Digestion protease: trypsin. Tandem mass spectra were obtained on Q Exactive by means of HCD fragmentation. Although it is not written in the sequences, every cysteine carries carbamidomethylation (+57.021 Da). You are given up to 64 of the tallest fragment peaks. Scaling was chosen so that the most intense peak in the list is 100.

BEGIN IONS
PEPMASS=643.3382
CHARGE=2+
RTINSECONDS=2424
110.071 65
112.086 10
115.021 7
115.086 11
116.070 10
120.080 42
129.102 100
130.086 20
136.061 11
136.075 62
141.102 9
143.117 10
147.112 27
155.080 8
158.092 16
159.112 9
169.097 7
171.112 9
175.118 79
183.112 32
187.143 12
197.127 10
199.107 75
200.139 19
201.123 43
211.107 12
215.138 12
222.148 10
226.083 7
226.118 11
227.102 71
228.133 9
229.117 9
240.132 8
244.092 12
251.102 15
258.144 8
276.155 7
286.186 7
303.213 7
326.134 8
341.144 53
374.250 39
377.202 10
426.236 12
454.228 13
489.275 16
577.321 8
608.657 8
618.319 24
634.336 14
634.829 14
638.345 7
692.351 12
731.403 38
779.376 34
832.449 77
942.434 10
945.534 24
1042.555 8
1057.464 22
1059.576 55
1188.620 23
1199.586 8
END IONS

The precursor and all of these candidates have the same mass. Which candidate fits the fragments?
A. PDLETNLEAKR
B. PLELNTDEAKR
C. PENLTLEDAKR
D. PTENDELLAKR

C fits best. Matching the b and y ions to the spectrum gives 4 for A, 5 for B, 13 for C and 5 for D.

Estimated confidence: confident
Peaks accounted for:
* 175.12 = y1
* 303.21 = y2
* 374.25 = y3
* 489.28 = y4
* 618.32 = y5
* 731.40 = y6
* 832.45 = y7
* 945.53 = y8
* 1059.58 = y9
* 1188.62 = y10
* 227.10 = b2
* 341.14 = b3
* 454.23 = b4
* 158.09 = y1-NH3
* 286.19 = y2-NH3
* 1042.56 = y9-NH3
* 199.11 = a2
* 426.24 = a4
* 634.34 = precursor-H2O++
* 634.83 = precursor-NH3++
* 187.14 = int(LT-CO)
* 197.13 = int(LT-H2O)
* 200.14 = int(AK)
* 215.14 = int(LT)
* 226.08 = int(EN-H2O)
* 228.13 = int(NL)
* 244.09 = int(EN)
* 112.09 = imm R-NH3